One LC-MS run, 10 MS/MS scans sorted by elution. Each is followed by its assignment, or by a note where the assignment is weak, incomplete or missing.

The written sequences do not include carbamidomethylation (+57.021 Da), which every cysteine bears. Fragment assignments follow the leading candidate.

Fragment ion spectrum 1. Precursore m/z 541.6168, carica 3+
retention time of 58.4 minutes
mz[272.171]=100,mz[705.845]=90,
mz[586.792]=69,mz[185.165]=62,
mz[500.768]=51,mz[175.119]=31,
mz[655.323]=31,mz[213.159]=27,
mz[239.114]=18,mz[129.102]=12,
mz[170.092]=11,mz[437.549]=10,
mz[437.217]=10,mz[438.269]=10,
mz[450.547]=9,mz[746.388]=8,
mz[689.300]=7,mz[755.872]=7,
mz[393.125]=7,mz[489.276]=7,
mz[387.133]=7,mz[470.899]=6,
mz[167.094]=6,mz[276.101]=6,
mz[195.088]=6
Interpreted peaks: 175.119 [y(1)], 500.768 [y(8) 2+], 586.792 [y(10) 2+], 655.323 [y(11) 2+], 437.217 [y(11) 3+], 705.845 [y(12) 2+], 470.899 [y(12) 3+], 213.159 [b(2)], 185.165 [a(2)], 167.094 [int. HG-CO], 195.088 [int. HG], 239.114 [int. TH], 437.549 [y(11) 3+ isotope]
Rank 1: LVTHGDNREQALNR
Assignment confidence: highly likely
Chemical formula: C66H111N25O23
Explained intensity: 69%
Bond coverage: 5 of 13
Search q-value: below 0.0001
Protein match: Propionyl-CoA carboxylase alpha chain, mitochondrial (pcca-1, Q19842)
Order not shown by the fragments: L1-V2, G5-D6, N7-N13

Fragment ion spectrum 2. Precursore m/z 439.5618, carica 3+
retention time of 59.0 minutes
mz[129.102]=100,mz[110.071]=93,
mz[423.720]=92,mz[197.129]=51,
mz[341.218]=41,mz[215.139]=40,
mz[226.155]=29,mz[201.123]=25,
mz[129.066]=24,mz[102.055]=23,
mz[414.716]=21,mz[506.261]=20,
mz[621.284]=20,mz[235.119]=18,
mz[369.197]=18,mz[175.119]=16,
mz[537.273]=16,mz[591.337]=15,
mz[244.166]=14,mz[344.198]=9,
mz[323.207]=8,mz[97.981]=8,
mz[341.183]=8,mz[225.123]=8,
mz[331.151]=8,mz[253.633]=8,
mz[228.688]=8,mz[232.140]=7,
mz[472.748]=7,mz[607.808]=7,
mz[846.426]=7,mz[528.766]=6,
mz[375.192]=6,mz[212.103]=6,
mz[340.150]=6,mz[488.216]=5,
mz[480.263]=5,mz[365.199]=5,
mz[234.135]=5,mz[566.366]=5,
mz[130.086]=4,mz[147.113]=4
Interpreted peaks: 175.119 [y(1)], 232.140 [y(2)], 369.197 [y(3)], 506.261 [y(4)], 253.633 [y(4) 2+], 621.284 [y(5)], 375.192 [y(6) 2+], 846.426 [y(7)], 423.720 [y(7) 2+], 480.263 [y(8) 2+], 414.716 [y(7)-H2O 2+], 528.766 [y(9)-H2O 2+], 225.123 [b(2)-H2O], 340.150 [b(3)-H2O], 102.055 [a(1)], 215.139 [a(2)], 226.155 [int. PK], 341.183 [int. PKD], 110.071 [H immonium]
Rank 1: EIDIPKDHHGR
Assignment confidence: almost certain
Chemical formula: C56H89N19O18
Explained intensity: 53%
Bond coverage: 8 of 10
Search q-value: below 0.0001
Protein match: K Homology domain-containing protein (vgln-1, Q17832)
Order not shown by the fragments: E1-D3

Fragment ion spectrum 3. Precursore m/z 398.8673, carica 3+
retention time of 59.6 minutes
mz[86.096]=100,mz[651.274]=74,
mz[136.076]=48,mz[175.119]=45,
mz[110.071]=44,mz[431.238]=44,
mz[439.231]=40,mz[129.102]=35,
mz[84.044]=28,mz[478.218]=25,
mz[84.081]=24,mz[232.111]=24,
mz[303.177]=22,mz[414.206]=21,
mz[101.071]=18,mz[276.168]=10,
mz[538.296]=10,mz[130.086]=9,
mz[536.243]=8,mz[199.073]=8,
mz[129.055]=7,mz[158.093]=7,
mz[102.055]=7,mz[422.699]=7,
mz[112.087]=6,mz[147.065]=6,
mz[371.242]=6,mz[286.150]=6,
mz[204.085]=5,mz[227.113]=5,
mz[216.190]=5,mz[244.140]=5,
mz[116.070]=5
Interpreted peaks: 175.119 [y(1)], 303.177 [y(2)], 431.238 [y(3)], 244.140 [b(2)], 536.243 [b(4)], 651.274 [b(5)], 158.093 [y(1)-NH3], 286.150 [y(2)-NH3], 414.206 [y(3)-NH3], 227.113 [b(2)-NH3], 84.044 [E-H2O immonium], 86.096 [L/I immonium], 101.071 [Q immonium], 102.055 [E immonium], 112.087 [R-NH3 immonium], 136.076 [Y immonium]
Rank 1: SRYEDIQQR
Assignment confidence: almost certain
Chemical formula: C49H79N17O18
Explained intensity: 62%
Bond coverage: 6 of 8
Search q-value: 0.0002
Protein match: Intermediate filament protein ifb-1 (ifb-1, Q19289)
Order not shown by the fragments: S1-R2, Y3-E4

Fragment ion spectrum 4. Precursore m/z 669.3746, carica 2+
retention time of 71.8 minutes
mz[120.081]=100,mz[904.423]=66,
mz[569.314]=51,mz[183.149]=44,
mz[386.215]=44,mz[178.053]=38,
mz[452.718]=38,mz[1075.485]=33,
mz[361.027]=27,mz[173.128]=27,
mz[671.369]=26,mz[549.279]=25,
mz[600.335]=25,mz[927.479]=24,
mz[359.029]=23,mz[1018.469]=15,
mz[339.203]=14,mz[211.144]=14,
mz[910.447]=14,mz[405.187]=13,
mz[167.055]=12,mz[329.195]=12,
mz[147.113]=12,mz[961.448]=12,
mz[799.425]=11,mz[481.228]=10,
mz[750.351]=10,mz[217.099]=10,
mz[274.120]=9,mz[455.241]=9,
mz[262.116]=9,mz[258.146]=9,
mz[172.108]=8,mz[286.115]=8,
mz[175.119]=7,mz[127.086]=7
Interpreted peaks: 147.113 [y(1)], 600.335 [y(5)], 671.369 [y(6)], 799.425 [y(7)], 927.479 [y(8)], 569.314 [y(10) 2+], 258.146 [y(2)-NH3], 910.447 [y(8)-NH3], 455.241 [y(8)-H2O 2+], 173.128 [a(2)], 339.203 [int. PIQ]
Rank 1: SIPIQQAPVEQK
Assignment confidence: almost certain
Chemical formula: C59H100N16O19
Explained intensity: 27%
Bond coverage: 6 of 11
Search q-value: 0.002
Order not shown by the fragments: S1-I2, P3-I4, P8-Q11
Likely co-fragmented peptide: GGFGGGPGSNYGPGR/2 at m/z 668.80, with 175.119 [y(1)], 262.116 [b(3)], 386.215 [y(4)], 549.279 [y(5)], 750.351 [y(7)], 904.423 [y(9)], 961.448 [y(10)], 1018.469 [y(11)], 1075.485 [y(12)]

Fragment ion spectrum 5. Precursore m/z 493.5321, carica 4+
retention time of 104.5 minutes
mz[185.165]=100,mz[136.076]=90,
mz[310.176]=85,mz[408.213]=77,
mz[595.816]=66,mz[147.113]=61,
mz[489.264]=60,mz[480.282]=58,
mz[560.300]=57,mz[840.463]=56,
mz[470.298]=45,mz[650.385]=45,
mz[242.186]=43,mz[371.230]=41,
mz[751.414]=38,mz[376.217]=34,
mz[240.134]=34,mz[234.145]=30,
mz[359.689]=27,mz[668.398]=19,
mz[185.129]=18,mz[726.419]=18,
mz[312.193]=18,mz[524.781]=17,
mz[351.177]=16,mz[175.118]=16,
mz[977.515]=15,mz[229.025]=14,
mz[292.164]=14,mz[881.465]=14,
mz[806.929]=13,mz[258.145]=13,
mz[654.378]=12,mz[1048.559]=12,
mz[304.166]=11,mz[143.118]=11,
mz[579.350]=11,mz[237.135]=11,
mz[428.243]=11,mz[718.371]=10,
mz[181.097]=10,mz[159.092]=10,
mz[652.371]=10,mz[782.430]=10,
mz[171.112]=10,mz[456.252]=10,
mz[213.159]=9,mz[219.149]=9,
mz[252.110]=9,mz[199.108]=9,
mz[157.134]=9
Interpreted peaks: 147.113 [y(1)], 310.176 [y(2)], 480.282 [y(4)], 579.350 [y(5)], 726.419 [y(6)], 840.463 [y(7)], 977.515 [y(8)], 489.264 [y(8) 2+], 1048.559 [y(9)], 524.781 [y(9) 2+], 560.300 [y(10) 2+], 595.816 [y(11) 2+], 751.414 [y(14) 2+], 213.159 [b(2)], 470.298 [b(4)], 668.398 [b(6)], 292.164 [y(2)-H2O], 806.929 [y(15)-H2O 2+], 650.385 [b(6)-H2O], 185.165 [a(2)], 143.118 [int. GL-CO], 157.134 [int. LA-CO], 171.112 [int. GL], 181.097 [int. PT-H2O], 185.129 [int. LA], 199.108 [int. PT], 240.134 [int. KE-H2O], 242.186 [int. LK], 252.110 [int. HN], 258.145 [int. KE], 304.166 [int. FVG], 312.193 [int. PTL], 351.177 [int. AAAH], 371.230 [int. LKE], 136.076 [Y immonium]
Rank 1: VLKEPTLAAAHNFVGLYK
Assignment confidence: almost certain
Chemical formula: C93H147N23O24
Explained intensity: 79%
Bond coverage: 13 of 17
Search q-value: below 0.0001
Protein match: glutamate--tRNA ligase (ears-1, Q23315)
Order not shown by the fragments: V1-L2, K3-E4, P5-T6, G15-L16

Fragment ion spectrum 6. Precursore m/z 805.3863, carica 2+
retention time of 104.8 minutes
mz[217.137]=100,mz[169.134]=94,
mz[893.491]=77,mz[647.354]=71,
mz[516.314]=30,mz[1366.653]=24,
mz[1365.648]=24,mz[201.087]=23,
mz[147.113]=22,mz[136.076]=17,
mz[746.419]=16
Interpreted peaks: 147.113 [y(1)], 516.314 [y(5)], 647.354 [y(6)], 746.419 [y(7)], 893.491 [y(8)], 1365.648 [y(12)], 217.137 [a(2)], 1366.653 [y(12) isotope]
Rank 1: LMDNDQFVMGQALK
Assignment confidence: highly likely
Chemical formula: C69H112N18O22S2
Explained intensity: 73%
Bond coverage: 6 of 13
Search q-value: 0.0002
Protein match: Alkyldihydroxyacetonephosphate synthase (ads-1, O45218)
Order not shown by the fragments: L1-M2, D3-Q6, G10-L13

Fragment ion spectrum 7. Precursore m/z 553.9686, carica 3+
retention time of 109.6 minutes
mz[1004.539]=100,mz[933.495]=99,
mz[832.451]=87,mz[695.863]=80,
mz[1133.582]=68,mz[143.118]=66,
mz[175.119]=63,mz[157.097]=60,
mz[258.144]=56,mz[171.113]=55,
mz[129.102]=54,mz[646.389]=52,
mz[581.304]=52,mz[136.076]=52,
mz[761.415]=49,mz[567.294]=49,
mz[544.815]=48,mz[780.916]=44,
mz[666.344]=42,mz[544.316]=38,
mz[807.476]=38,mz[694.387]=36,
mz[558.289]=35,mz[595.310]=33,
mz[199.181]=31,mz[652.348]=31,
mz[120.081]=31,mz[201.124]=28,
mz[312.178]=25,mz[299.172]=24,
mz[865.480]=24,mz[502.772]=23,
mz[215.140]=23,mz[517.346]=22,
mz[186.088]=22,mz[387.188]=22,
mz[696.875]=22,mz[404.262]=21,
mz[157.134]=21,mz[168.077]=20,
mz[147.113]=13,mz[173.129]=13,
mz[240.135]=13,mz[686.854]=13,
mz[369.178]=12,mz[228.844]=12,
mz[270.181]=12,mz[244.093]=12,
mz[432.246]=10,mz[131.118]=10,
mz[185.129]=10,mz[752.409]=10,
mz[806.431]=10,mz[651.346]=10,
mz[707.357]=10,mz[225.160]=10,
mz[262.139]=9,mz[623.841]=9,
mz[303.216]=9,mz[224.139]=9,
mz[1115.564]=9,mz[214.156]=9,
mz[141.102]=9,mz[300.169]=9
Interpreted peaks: 175.119 [y(1)], 303.216 [y(2)], 404.262 [y(3)], 517.346 [y(4)], 646.389 [y(5)], 761.415 [y(6)], 832.451 [y(7)], 933.495 [y(8)], 1004.539 [y(9)], 502.772 [y(9) 2+], 1133.582 [y(10)], 567.294 [y(10) 2+], 623.841 [y(11) 2+], 652.348 [y(12) 2+], 695.863 [y(13) 2+], 752.409 [y(14) 2+], 780.916 [y(15) 2+], 157.097 [b(2)], 270.181 [b(3)], 1115.564 [y(10)-H2O], 558.289 [y(10)-H2O 2+], 686.854 [y(13)-H2O 2+], 129.102 [a(2)], 143.118 [int. GL-CO], 171.113 [int. GL], 173.129 [int. LS-CO], 201.124 [int. LS], 215.140 [int. IT], 240.135 [int. GLS-H2O], 258.144 [int. GLS], 387.188 [int. SGLE]
Rank 1: VGLSGLEATADEITKR
Assignment confidence: almost certain
Chemical formula: C70H122N20O26
Explained intensity: 64%
Bond coverage: 15 of 15
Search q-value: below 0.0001
Protein match: Dehydrogenase/reductase SDR family member 1 (dhs-9, Q9N538)
Order not shown by the fragments: none

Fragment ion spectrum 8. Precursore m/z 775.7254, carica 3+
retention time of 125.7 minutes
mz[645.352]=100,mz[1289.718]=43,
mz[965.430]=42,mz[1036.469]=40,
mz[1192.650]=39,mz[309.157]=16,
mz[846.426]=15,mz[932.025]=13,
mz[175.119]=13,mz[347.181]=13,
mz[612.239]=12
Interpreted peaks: 175.119 [y(1)], 1192.650 [y(10)], 1289.718 [y(11)], 645.352 [y(11) 2+], 965.430 [b(9)], 1036.469 [b(10)], 347.181 [b(3)-H2O], 309.157 [int. PPN]
Rank 1: HINPTGETDAPPNFQTLFGIR
Assignment confidence: about even

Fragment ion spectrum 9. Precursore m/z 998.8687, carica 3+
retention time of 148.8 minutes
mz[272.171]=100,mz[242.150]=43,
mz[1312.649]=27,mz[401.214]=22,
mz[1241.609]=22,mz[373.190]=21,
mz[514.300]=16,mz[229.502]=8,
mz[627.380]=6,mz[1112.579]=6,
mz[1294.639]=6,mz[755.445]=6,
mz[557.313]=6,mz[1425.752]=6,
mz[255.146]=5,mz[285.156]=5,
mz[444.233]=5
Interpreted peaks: 272.171 [y(2)], 401.214 [y(3)], 514.300 [y(4)], 627.380 [y(5)], 755.445 [y(6)], 1112.579 [y(9)], 1241.609 [y(10)], 1312.649 [y(11)], 1425.752 [y(12)], 242.150 [b(2)], 373.190 [b(3)], 557.313 [b(5)], 255.146 [y(2)-NH3], 1294.639 [y(11)-H2O]
Rank 1: LQMLALNLSDKLQTLAENNEQILEPR
Assignment confidence: highly likely
Chemical formula: C129H220N36O43S
Explained intensity: 94%
Bond coverage: 12 of 25
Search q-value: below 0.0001
Protein match: Eukaryotic translation initiation factor 3 subunit C (eif-3.C, O02328)
Order not shown by the fragments: L1-Q2, L4-A5, L6-T14, N18-E20, P25-R26

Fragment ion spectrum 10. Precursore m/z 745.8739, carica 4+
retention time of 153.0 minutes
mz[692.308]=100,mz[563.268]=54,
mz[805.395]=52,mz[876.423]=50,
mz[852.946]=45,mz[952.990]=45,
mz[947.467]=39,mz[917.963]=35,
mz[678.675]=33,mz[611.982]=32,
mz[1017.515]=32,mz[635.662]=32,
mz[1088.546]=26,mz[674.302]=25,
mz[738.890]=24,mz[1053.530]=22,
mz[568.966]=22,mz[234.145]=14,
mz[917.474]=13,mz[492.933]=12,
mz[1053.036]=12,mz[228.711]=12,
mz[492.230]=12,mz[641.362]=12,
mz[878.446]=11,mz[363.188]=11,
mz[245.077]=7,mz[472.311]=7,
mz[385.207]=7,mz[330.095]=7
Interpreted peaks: 234.145 [y(2)], 363.188 [y(3)], 492.230 [y(4)], 563.268 [y(5)], 692.308 [y(6)], 805.395 [y(7)], 876.423 [y(8)], 947.467 [y(9)], 641.362 [b(5)], 738.890 [b(12) 2+], 492.933 [b(12) 3+], 852.946 [b(14) 2+], 568.966 [b(14) 3+], 917.474 [b(15) 2+], 611.982 [b(15) 3+], 952.990 [b(16) 2+], 635.662 [b(16) 3+], 1017.515 [b(17) 2+], 678.675 [b(17) 3+], 1053.036 [b(18) 2+], 1088.546 [b(19) 2+], 674.302 [y(6)-H2O], 245.077 [int. DE], 385.207 [int. EAAL], 1053.530 [b(18) 2+ isotope]
Rank 1: RLEIEKEELQHALDEAEAALEAEESK
Assignment confidence: almost certain
Chemical formula: C126H206N34O49
Explained intensity: 91%
Bond coverage: 13 of 25
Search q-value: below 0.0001
Protein match: Myosin-4 (unc-54, P02566)
Order not shown by the fragments: R1-E5, K6-A12, L13-D14, S25-K26

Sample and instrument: Species of origin: Caenorhabditis elegans. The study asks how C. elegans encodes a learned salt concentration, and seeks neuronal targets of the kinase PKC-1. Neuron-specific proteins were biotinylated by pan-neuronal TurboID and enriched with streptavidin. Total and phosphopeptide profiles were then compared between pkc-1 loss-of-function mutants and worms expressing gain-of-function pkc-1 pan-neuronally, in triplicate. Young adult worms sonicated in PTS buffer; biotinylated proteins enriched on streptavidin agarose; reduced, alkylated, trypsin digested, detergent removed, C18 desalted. Sample details: material: whole animals, neuronal proteins labelled by TurboID; genotype: pan-neuronal pkc-1(A160E) gain of function; pan-neuronal TurboID; time: young adult; extract: streptavidin-enriched proteins, total peptides. Protein digestion was performed with trypsin. MS2 spectra: HCD, acquired on Q Exactive HF.